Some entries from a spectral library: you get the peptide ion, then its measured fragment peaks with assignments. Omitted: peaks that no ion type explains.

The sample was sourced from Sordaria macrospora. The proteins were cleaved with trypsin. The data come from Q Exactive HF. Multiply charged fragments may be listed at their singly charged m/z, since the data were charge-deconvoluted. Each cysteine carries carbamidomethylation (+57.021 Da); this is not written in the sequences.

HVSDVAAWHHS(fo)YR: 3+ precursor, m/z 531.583
110.072 : 100 imm H
136.076 : 15 imm Y
159.092 : 25 imm W
171.113 : 4 VA internal
175.119 : 17 y1
187.108 : 5 VS internal
203.067 : 5 SD internal
209.140 : 72 a2
237.135 : 37 b2
284.126 : 5 VSD-H2O internal
302.135 : 21 VSD internal
324.145 : 3 WH internal
338.182 : 5 y2
439.193 : 8 b4
453.210 : 16 y3
538.264 : 10 b5
573.241 : 4 y4-NH3
590.270 : 62 y4
609.300 : 10 b6
635.296 : 5 y10^2
680.332 : 30 b7
727.331 : 78 y5
838.416 : 3 a8
866.417 : 4 b8
896.380 : 4 y6-NH3
913.409 : 32 y6
984.443 : 28 y7
1055.478 : 27 y8
1154.548 : 14 y9
1356.611 : 31 y11
1592.734 : 18 precursor
Estimated confidence: 0.90